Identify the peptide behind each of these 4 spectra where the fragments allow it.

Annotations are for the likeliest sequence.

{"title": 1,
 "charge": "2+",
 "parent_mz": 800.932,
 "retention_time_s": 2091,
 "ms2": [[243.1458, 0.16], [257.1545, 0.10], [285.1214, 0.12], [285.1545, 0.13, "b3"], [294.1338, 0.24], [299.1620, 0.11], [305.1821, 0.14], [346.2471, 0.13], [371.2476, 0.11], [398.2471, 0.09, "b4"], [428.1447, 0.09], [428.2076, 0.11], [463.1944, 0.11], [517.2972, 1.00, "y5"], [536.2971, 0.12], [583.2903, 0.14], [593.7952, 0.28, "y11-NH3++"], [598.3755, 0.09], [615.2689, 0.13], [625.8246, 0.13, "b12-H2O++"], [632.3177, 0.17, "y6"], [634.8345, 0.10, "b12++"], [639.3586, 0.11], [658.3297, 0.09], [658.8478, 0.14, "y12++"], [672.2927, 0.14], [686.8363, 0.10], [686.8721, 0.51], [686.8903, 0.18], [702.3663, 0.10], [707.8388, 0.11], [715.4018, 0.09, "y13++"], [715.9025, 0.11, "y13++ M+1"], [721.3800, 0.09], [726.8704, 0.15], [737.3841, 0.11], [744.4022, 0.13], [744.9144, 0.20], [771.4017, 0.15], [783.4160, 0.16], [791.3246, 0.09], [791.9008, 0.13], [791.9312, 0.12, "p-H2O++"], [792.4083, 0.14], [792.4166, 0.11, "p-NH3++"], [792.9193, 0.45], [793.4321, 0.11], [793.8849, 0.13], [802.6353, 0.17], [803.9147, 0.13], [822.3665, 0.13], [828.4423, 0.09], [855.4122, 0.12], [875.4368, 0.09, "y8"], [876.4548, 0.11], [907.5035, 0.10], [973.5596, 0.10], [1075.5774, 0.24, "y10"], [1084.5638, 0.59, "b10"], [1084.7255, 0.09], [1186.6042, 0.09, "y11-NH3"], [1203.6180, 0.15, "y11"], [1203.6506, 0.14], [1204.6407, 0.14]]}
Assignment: NGLIQSLKDDPSVSK [medium, 75%]
Measured neutral mass: 1599.849 Da

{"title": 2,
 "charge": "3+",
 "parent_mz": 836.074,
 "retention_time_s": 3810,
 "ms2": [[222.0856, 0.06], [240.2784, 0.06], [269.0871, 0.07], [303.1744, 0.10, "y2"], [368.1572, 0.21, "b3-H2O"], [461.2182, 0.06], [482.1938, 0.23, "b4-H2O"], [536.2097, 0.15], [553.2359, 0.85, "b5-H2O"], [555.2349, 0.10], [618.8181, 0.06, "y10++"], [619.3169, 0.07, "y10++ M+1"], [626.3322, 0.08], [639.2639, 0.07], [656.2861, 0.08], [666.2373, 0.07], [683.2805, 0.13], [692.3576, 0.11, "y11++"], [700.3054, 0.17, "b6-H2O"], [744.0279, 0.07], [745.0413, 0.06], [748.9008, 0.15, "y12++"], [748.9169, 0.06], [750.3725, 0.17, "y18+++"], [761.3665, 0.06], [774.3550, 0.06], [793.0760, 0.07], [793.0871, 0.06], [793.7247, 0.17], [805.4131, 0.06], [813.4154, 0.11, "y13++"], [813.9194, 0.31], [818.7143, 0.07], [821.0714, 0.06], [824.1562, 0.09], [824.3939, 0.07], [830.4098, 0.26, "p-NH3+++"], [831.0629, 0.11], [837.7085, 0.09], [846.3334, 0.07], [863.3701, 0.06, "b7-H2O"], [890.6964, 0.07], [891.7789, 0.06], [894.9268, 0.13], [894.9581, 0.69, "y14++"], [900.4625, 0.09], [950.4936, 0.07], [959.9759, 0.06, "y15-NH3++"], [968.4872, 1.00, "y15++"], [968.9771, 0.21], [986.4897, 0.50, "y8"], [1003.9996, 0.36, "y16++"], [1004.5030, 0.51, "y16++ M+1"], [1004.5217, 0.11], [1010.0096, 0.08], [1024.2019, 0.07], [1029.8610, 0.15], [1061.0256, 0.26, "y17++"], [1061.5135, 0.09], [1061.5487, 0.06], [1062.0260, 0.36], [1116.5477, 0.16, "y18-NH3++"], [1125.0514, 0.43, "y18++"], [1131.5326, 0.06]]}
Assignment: EQQNAFYEIFHLPNLTEEQR [medium, 75%]
Measured neutral mass: 2505.200 Da

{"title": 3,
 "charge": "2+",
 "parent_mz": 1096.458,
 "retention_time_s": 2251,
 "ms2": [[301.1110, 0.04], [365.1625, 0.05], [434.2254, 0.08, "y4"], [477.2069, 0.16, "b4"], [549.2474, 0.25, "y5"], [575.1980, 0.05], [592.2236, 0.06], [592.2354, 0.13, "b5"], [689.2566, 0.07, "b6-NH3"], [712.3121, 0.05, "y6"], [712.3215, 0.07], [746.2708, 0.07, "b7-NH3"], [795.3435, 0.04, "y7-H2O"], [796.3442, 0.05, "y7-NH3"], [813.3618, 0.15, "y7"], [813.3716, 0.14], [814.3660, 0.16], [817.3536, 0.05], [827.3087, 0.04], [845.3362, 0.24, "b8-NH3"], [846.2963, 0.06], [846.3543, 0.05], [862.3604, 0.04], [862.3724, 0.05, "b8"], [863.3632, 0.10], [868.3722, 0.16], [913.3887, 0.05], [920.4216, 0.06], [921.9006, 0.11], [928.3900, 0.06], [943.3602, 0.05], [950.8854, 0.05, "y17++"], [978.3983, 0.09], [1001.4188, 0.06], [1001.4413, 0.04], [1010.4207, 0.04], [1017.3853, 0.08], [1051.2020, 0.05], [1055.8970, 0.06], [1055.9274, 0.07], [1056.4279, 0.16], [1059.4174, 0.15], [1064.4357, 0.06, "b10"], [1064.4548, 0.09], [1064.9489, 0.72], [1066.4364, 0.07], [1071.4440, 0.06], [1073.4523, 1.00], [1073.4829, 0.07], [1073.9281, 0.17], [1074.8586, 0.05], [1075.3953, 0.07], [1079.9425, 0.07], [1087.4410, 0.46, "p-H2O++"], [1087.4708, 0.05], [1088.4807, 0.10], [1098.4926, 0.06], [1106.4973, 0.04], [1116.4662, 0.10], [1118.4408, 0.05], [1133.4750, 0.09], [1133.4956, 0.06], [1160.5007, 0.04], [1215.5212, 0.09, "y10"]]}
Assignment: QYANDNGVDSEWTYDDATK [medium, 75%]
Measured neutral mass: 2190.901 Da

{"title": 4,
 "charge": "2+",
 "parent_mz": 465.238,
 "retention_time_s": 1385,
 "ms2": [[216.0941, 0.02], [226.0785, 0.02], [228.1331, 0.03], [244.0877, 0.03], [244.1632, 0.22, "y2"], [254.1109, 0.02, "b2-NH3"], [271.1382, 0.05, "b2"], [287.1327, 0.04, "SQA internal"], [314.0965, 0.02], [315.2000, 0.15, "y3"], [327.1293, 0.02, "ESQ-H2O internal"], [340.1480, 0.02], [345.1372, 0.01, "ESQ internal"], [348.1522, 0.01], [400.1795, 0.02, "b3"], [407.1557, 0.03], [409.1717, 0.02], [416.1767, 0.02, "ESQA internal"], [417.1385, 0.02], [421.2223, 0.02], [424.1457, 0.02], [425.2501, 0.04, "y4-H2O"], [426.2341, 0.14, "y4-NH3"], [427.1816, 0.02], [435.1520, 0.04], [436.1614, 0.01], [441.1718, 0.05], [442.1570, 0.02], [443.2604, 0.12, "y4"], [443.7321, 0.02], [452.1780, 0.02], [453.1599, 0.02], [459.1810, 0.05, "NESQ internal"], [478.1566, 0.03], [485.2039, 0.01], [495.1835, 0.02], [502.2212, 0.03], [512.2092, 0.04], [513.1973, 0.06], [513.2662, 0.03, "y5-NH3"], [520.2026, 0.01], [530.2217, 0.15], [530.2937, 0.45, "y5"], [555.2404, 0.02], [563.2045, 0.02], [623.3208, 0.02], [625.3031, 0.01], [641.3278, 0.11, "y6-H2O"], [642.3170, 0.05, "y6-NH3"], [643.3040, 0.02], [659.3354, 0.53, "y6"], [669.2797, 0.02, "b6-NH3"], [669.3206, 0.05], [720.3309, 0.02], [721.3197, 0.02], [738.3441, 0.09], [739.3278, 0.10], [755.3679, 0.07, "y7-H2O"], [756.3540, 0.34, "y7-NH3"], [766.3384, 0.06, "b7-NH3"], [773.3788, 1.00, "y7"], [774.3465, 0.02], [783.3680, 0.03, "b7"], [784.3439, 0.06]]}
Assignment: (+43.01)-LNESQAPK [medium, 75%]
Measured neutral mass: 928.461 Da

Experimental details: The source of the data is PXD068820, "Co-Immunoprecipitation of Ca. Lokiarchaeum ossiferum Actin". The material is from Candidatus Lokiarchaeum ossiferum. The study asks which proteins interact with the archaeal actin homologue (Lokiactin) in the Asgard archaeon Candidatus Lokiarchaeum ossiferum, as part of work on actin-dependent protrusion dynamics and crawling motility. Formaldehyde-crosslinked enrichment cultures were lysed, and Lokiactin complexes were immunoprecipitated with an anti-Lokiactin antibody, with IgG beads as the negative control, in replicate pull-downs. The sample: material: formaldehyde-crosslinked cell lysate; treatment: anti-Lokiactin antibody pull-down; extract: immunoprecipitation, on-bead digest. The protease here was trypsin. Data acquired on timsTOF HT.